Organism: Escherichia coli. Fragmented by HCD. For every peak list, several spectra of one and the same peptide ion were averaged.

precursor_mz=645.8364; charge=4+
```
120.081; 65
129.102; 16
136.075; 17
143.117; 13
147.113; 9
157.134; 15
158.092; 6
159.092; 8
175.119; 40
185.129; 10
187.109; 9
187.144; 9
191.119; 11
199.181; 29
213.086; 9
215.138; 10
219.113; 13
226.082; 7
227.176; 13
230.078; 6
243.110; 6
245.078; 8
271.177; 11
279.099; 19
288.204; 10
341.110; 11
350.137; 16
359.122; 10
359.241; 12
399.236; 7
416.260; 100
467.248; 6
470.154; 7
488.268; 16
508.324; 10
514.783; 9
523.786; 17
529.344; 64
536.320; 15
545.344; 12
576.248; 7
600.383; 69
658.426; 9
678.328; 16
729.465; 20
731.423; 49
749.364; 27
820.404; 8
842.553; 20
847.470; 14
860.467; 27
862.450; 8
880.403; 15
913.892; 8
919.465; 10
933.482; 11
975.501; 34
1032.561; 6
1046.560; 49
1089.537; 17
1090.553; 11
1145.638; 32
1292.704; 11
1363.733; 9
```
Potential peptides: {"LLTAHPDVQAVFAQNDEMALGALR": "99%"}
PTMs: none; Elemental formula: C113H182N32O35S; Theoretical neutral mass: 2579.3166 Da; Share of listed intensity explained: 71%; Bonds covered: 17 of 23
Peak assignments:
  120.08 imm(F)
  157.13 internal AL-CO
  158.09 y1-NH3
  175.12 y1
  185.13 internal AL
  187.14 internal LT-CO
  191.12 internal FA-CO
  199.18 a2
  213.09 internal PD
  215.14 internal LT
  219.11 internal FA
  227.18 b2
  230.08 internal ND
  243.11 internal QN
  245.08 internal DE
  271.18 y2-NH3
  288.20 y2
  341.11 internal NDE-H2O
  359.12 internal NDE
  359.24 y3
  399.24 y4-NH3
  416.26 y4
  488.27 b9++
  508.32 a5
  514.78 b10-H2O++
  523.79 b10++
  529.34 y5
  536.32 b5
  600.38 y6
  731.42 y7
  847.47 b8
  860.47 y8
  1046.56 b10
  1089.54 y10
  1090.55 y10 iso1
  1145.64 b11
  1292.70 b12
  1363.73 b13